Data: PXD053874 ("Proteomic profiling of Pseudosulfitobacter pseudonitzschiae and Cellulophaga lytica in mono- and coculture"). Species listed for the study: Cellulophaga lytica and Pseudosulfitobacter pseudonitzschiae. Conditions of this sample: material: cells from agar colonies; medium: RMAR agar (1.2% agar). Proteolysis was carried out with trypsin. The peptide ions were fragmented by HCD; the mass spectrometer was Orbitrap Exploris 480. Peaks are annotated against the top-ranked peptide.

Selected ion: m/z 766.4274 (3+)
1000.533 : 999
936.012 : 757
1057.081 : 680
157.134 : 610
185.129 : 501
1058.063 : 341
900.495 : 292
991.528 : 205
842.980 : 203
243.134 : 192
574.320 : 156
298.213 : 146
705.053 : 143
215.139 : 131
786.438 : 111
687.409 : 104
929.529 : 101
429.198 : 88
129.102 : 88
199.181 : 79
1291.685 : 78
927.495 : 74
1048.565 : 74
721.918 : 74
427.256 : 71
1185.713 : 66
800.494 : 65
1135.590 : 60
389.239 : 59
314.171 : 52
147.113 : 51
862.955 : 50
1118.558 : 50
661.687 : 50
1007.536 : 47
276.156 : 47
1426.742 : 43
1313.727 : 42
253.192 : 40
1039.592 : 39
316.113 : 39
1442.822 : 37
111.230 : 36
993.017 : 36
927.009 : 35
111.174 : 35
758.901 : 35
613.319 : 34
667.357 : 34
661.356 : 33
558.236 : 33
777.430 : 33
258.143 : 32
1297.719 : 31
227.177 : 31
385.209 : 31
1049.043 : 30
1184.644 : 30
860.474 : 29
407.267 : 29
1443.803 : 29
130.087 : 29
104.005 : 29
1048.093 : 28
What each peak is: 147.113: y1 +K | 276.156: y2 +E | 389.239: y3 +L | 574.320: y5 +GQ | 687.409: y6 +I | 800.494: y7 +I | 929.529: y8 +E | 1185.713: y10 +KK | 1442.822: y12 +EQ | 721.918: y12²⁺ | 786.438: y13²⁺ +E | 842.980: y14²⁺ +I | 900.495: y15²⁺ +D | 936.012: y16²⁺ +A | 1000.533: y17²⁺ +E | 667.357: y17³⁺ | 1057.081: y18²⁺ +I | 705.053: y18³⁺ | 185.129: b2 +AL | 298.213: b3 +I | 427.256: b4 +E | 613.319: b6 +AD | 129.102: y1-H2O | 130.087: y1-NH3 | 258.143: y2-H2O | 777.430: y13-H2O²⁺ | 927.009: y16-H2O²⁺ | 927.495: y16-NH3²⁺ | 991.528: y17-H2O²⁺ | 1048.565: y18-NH3²⁺ | 157.134: a2 | 199.181: internal-LI-CO | 215.139: internal-IE-CO | 227.177: internal-LI | 243.134: internal-IE | 314.171: internal-IEA | 316.113: internal-EAD | 429.198: internal-IEAD
Suggested sequence: ALIEADIEEQKKEIIGQLEK
Estimated confidence: 99%
Modifications: none
Elemental formula: C101H173N25O35
Theoretical neutral mass: 2296.2526 Da
Backbone bonds with an ion: 15 of 19
Protein: Small ribosomal subunit protein bS1 (Celly_0178, F0RGI8)
Species: Cellulophaga lytica
Measured neutral mass: 2296.260 Da
Residues whose order the peaks leave open: A1-L2, E9-Q10, G16-Q17